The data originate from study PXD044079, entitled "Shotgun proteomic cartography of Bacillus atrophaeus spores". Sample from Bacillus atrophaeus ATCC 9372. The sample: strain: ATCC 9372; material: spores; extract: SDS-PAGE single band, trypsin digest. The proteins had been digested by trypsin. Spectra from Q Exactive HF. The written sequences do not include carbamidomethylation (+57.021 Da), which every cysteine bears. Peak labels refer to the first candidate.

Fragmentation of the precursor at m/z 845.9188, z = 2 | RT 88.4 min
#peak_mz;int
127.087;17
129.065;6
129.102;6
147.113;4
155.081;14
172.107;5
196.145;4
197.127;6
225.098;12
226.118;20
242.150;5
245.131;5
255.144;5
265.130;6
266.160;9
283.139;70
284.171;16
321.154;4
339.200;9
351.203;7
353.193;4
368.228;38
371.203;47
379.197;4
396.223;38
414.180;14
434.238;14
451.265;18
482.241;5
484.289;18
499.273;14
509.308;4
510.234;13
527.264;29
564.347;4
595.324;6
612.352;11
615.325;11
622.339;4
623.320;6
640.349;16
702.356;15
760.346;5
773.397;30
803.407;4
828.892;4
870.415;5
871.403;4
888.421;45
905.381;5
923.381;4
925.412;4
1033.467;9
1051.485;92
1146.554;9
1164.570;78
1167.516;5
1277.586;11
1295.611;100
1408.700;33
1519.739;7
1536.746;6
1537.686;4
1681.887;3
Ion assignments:
ion	m/z
y1	147.11
y2	284.17
y3	371.20
y4	484.29
y5	615.33
y6	702.36
y7	773.40
y8	888.42
y9	1051.49
y10	1164.57
y11	1295.61
y12	1408.70
y13	1536.75
b2	155.08
b3	283.14
b4	396.22
b5	527.26
b6	640.35
b7	803.41
y1-18	129.10
y2-18	266.16
y3-18	353.19
y8-18	870.42
y8-17	871.40
y9-18	1033.47
y10-18	1146.55
y11-18	1277.59
y13-17	1519.74
b3-18	265.13
b4-17	379.20
b5-17	510.23
b6-18	622.34
b6-17	623.32
a2	127.09
a3	255.14
a4	368.23
a5	499.27
a6	612.35
internal-SH	225.10
internal-PQ	226.12
internal-QI	242.15
internal-IM	245.13
internal-PQI	339.20
Ranking:
1. GPQIMLYDASMISHK 99%
Mods: none; Elemental formula: C74H119N19O22S2; Calculated mass: 1689.8218 Da; Matched intensity: 87%; Bond coverage: 13 of 14; Species: Bacillus atrophaeus; Neutral mass: 1689.823 Da; Residues whose order the peaks leave open: G1-P2